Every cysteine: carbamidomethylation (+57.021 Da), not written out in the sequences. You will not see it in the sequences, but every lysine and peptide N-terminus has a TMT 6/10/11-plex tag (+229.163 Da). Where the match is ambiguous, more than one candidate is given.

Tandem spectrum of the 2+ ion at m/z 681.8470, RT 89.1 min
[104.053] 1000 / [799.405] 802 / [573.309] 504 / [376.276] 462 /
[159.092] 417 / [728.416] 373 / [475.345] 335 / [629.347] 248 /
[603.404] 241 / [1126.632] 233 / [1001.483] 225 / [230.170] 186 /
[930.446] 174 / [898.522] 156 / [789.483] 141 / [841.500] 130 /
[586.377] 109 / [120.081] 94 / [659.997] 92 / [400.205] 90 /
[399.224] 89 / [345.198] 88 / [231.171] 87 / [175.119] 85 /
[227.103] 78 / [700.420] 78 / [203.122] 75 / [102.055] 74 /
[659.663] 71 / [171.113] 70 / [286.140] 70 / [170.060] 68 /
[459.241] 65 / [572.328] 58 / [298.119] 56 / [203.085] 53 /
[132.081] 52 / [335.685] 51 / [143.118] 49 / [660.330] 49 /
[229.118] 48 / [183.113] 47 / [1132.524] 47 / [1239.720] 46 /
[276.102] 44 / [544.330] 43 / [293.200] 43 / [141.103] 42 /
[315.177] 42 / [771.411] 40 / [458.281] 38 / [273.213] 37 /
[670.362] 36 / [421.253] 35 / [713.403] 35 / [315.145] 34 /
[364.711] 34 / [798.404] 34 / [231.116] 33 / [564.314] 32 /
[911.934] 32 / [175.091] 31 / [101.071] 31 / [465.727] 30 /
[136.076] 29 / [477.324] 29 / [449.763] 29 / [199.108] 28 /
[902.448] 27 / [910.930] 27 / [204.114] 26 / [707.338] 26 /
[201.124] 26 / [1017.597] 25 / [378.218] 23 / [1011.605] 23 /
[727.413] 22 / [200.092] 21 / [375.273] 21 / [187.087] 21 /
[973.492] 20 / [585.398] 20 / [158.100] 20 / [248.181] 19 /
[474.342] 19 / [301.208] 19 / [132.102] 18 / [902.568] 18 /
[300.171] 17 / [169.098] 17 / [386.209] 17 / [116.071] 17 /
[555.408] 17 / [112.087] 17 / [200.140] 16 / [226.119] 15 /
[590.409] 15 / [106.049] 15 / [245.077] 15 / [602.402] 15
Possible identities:
- DLDPEMAMVL | 0.99
Bond coverage: 9 of 9; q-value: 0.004; Specificity: one end was not made by the enzyme
Peak assignments:
ion	m/z
immonium M	104.053
b5	799.405
b3	573.309
b7	1001.483
cleaved tag	230.170
b6	930.446
b1	345.198
y2	231.171
immonium E	102.055
b8	1132.524
a5	771.411
b2	458.281
b4	670.362
a6	902.448
a7	973.492
y1	132.102

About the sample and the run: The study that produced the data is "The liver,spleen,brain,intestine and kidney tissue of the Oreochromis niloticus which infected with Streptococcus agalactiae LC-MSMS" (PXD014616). The biological material was derived from Oreochromis niloticus niloticus. Experimental condition: fraction: 5. Enzymatic digestion was performed using trypsin. How were the spectra acquired? On Q Exactive, using HCD.